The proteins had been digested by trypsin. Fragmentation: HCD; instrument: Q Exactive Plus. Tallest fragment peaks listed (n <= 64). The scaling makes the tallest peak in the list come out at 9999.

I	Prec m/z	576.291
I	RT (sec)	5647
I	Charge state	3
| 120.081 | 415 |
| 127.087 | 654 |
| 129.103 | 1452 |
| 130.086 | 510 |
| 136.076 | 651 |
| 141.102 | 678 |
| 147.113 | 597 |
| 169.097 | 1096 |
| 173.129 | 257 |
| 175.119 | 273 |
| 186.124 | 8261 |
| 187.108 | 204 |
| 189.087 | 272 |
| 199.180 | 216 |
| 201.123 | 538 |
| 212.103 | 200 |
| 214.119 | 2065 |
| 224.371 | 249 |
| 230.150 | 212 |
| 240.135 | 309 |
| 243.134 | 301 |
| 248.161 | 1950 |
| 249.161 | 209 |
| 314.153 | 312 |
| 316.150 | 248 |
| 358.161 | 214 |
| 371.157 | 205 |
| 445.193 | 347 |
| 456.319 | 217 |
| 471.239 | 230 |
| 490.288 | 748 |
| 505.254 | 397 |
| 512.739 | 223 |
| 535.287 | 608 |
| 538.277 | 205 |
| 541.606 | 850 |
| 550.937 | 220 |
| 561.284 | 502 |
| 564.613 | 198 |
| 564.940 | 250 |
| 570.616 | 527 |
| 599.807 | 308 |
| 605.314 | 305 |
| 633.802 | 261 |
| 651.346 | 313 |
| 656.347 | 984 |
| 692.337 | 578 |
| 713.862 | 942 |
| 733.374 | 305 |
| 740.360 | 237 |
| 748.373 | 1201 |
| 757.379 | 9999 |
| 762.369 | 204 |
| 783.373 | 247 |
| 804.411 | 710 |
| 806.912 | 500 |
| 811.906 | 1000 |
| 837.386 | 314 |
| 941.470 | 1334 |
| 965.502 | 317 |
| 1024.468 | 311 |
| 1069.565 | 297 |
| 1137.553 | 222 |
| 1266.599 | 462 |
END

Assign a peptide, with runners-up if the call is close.
1. NVSDLEKHAQDLETK (secure)

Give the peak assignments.
129.103 -> y1-H2O, 130.086 -> y1-NH3, 147.113 -> y1, 169.097 -> int. VS-H2O, 186.124 -> a2, 187.108 -> int. VS, 214.119 -> b2, 230.150 -> y2-H2O, 243.134 -> int. LE, 248.161 -> y2, 316.150 -> int. SDL, 358.161 -> int. DLE, 445.193 -> int. SDLE, 471.239 -> y8++, 490.288 -> y4, 505.254 -> y13+++, 535.287 -> y9++, 538.277 -> y14+++, 570.616 -> parent-NH3+++, 599.807 -> y10++, 605.314 -> y5, 656.347 -> y11++, 713.862 -> y12++, 733.374 -> y6, 740.360 -> b13++, 748.373 -> y13-H2O++, 757.379 -> y13++, 804.411 -> y7, 806.912 -> y14++, 941.470 -> y8, 1069.565 -> y9